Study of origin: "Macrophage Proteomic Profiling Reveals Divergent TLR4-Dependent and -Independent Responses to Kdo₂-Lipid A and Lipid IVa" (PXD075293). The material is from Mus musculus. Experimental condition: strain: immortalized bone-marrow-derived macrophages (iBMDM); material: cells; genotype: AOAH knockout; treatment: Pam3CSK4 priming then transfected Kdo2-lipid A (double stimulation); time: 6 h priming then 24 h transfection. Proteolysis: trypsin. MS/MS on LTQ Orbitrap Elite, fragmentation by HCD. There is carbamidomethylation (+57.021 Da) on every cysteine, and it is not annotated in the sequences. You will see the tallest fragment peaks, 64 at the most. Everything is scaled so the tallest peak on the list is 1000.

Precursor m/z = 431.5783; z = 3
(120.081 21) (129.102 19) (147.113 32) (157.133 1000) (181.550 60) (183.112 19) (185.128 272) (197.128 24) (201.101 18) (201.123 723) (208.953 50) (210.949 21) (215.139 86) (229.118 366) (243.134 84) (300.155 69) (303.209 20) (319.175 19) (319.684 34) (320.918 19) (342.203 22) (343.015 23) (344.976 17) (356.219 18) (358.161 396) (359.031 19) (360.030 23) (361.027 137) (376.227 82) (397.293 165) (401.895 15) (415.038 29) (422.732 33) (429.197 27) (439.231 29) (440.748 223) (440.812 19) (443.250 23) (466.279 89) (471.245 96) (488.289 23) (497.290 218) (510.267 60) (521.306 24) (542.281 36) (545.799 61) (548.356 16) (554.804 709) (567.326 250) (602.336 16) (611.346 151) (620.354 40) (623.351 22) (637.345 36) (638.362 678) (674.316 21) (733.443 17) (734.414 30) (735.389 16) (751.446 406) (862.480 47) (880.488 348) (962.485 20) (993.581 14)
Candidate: ALDIEIATYRK, probability 0.99
PTMs: none | Molecular formula: C58H97N15O18 | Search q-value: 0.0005 | Residues the ladder does not order: Y9-R10
Peak identities:
147.11,y1
466.28,y3
567.33,y4
638.36,y5
319.68,y5 2+
751.45,y6
376.23,y6 2+
880.49,y7
440.75,y7 2+
993.58,y8
497.29,y8 2+
554.80,y9 2+
611.35,y10 2+
185.13,b2
300.16,b3
542.28,b5
129.10,y1-H2O
620.35,y5-H2O
734.41,y6-NH3
862.48,y7-H2O
488.29,y8-H2O 2+
545.80,y9-H2O 2+
602.34,y10-H2O 2+
157.13,a2
201.12,internal LD-CO
215.14,internal IE-CO
229.12,internal LD
243.13,internal IE
342.20,internal LDI
356.22,internal IEI
358.16,internal DIE
471.25,internal LDIE